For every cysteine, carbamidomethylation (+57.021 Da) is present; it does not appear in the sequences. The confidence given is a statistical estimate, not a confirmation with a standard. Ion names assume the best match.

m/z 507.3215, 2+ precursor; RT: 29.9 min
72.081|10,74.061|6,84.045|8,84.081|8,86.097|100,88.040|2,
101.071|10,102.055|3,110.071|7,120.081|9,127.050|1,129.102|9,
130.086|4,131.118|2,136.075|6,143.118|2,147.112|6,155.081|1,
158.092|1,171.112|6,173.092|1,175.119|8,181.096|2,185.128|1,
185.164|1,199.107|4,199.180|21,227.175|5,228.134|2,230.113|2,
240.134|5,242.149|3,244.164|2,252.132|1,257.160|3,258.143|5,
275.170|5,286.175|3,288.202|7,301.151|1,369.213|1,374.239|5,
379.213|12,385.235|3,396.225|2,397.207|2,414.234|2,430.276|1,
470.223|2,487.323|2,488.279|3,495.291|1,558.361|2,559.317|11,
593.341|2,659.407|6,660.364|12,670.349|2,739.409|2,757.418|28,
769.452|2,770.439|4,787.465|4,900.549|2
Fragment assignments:
m/z 147.112: y1
m/z 275.170: y2
m/z 374.239: y3
m/z 487.323: y4
m/z 244.164: y4++
m/z 558.361: y5
m/z 659.407: y6
m/z 787.465: y7
m/z 900.549: y8
m/z 227.175: b2
m/z 129.102: y1-H2O
m/z 130.086: y1-NH3
m/z 257.160: y2-H2O
m/z 258.143: y2-NH3
m/z 769.452: y7-H2O
m/z 770.439: y7-NH3
m/z 385.235: y7-H2O++
m/z 199.180: a2
m/z 155.081: internal TA-H2O
m/z 173.092: internal TA
m/z 185.128: internal AL
m/z 228.134: internal VQ
m/z 230.113: internal QT
m/z 242.149: internal LQ
m/z 286.175: internal TAL
m/z 301.151: internal QTA
m/z 414.234: internal LQTA
m/z 72.081: imm(V)
m/z 74.061: imm(T)
m/z 84.045: imm(Q-NH3)
m/z 84.081: imm(K-NH3)
m/z 86.097: imm(L/I)
m/z 101.071: imm(Q)
Ranking:
- ILQTALVQK [0.99]
PTMs: none | Chemical formula: C46H84N12O13 | Intensity explained: 62% | Bonds covered: 8 of 8 | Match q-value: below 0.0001

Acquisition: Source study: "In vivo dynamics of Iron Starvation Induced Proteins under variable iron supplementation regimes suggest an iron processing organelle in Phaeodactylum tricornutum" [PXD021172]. Sample source (organism): Phaeodactylum tricornutum. The study follows the in vivo localisation of fluorescently tagged iron starvation induced proteins in the diatom Phaeodactylum tricornutum under different iron sources and iron status. A global proteomic analysis compared iron-deficient cells with iron-deficient cells exposed to the siderophore-analogue gallium-desferrichrome (Ga(III)-DFCH) to identify cellular responses to siderophores. Sample details: material: cells. Protein cleavage by trypsin. The instrument was Q Exactive Plus.